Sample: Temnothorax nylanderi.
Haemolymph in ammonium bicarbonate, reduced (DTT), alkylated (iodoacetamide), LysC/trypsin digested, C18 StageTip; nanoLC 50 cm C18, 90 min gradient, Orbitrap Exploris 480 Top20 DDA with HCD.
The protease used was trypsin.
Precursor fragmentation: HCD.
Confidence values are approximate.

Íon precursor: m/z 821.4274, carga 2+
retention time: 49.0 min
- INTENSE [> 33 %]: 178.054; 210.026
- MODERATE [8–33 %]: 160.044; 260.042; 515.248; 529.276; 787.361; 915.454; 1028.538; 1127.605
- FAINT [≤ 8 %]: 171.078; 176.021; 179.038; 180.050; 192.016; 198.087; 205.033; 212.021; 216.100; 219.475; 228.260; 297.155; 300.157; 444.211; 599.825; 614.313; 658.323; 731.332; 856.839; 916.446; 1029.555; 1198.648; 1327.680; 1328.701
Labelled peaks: [(1028.538, "y8"), (915.454, "y7"), (515.248, "b5"), (787.361, "y6"), (529.276, "y4"), (1127.605, "y9"), (297.155, "b3-H2O"), (1327.680, "y11"), (658.323, "y5"), (1198.648, "y10"), (614.313, "b6"), (444.211, "b4"), (300.157, "internal VEA"), (198.087, "b2-H2O"), (599.825, "y10²⁺"), (216.100, "b2")]
Sequence: (+57.02)-ASVEAVIKEEPQER, 0.70
Measured neutral mass: 1640.840 Da